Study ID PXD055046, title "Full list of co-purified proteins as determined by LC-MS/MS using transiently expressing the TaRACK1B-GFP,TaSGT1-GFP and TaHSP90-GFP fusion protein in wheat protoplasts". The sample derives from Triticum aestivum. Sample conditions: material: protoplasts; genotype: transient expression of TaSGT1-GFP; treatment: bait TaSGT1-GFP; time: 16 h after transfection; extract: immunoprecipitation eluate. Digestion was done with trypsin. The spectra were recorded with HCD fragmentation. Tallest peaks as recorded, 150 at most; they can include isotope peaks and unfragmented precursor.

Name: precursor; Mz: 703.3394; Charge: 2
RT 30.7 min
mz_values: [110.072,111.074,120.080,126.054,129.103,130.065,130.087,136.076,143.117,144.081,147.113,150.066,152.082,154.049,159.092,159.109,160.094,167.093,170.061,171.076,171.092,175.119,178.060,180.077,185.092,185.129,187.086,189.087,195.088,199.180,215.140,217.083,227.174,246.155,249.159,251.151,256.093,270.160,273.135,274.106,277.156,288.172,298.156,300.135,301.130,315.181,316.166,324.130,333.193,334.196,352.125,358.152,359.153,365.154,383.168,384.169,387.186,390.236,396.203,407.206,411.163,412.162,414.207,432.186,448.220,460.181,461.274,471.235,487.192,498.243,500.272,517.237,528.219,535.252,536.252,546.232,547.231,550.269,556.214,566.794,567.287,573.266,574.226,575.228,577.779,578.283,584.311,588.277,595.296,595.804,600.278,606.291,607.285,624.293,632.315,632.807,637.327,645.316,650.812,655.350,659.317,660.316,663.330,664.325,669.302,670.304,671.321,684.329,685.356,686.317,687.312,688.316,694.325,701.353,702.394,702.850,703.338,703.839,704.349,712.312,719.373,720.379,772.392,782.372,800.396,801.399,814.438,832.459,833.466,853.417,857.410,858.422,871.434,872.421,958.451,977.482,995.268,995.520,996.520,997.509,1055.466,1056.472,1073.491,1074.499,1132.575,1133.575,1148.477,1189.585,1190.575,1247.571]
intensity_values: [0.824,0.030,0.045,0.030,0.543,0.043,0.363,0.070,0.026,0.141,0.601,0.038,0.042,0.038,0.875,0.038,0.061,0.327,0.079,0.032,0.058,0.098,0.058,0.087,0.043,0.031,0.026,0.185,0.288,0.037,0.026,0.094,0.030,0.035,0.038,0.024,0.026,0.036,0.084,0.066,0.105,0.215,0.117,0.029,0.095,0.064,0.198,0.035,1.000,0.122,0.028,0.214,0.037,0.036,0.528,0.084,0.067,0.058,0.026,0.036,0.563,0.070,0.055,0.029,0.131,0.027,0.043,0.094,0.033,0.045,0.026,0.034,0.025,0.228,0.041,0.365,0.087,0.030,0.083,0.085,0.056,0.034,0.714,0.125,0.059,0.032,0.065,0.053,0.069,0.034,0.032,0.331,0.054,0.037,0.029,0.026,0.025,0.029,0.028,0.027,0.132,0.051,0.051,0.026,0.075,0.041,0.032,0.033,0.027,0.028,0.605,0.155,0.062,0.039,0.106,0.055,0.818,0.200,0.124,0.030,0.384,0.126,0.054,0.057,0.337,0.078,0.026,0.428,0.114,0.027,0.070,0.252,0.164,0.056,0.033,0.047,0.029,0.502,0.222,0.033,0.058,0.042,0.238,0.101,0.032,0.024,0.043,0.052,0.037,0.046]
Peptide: SEGHYIIASDWK 99%
Mods: none
Chemical formula: C64H92N16O20
Calculated mass: 1404.6674 Da
Precursor error: -2.2 ppm
Intensity explained: 79%
Backbone bonds with an ion: 10 of 11
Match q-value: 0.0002
Organism: Triticum aestivum
Order not shown by the fragments: S1-E2
Assignments: 110.072 [imm H]; 111.074 [imm H 13C]; 129.103 [y1-H2O]; 130.087 [y1-NH3]; 136.076 [imm Y]; 147.113 [y1]; 159.092 [imm W]; 160.094 [imm W 13C]; 167.093 [internal GH-CO]; 185.129 [internal IA]; 189.087 [a2]; 195.088 [internal GH]; 199.180 [internal II-CO]; 217.083 [b2]; 227.174 [internal II]; 249.159 [internal YI-CO]; 256.093 [b3-H2O]; 273.135 [internal HY-CO]; 274.106 [b3]; 277.156 [internal YI]; 301.130 [internal HY]; 315.181 [y2-H2O]; 316.166 [y2-NH3]; 324.130 [internal EGH]; 333.193 [y2]; 334.196 [y2 13C]; 358.152 [internal GHY]; 359.153 [internal GHY 13C]; 383.168 [a4]; 384.169 [a4 13C]; 387.186 [internal IASD]; 411.163 [b4]; 448.220 [y3]; 460.181 [internal ASDW]; 461.274 [internal YIIA]; 471.235 [internal GHYI]; 487.192 [internal EGHY]; 517.237 [y4-H2O]; 535.252 [y4]; 536.252 [y4 13C]; 546.232 [a5]; 547.231 [a5 13C]; 556.214 [b5-H2O]; 566.794 [y9 2+]; 574.226 [b5]; 575.228 [b5 13C]; 588.277 [y5-H2O]; 606.291 [y5]; 659.317 [a6]; 660.316 [a6 13C]; 669.302 [b6-H2O]; 670.304 [b6-H2O 13C]; 687.312 [b6]; 688.316 [b6 13C]; 703.338 [p 2+]; 703.839 [p 2+ 13C]; 719.373 [y6]; 720.379 [y6 13C]; 800.396 [b7]; 801.399 [b7 13C]; 832.459 [y7]; 833.466 [y7 13C]; 853.417 [b8-H2O]; 871.434 [b8]; 995.520 [y8]; 996.520 [y8 13C]; 1073.491 [b10]; 1074.499 [b10 13C]; 1132.575 [y9]; 1133.575 [y9 13C]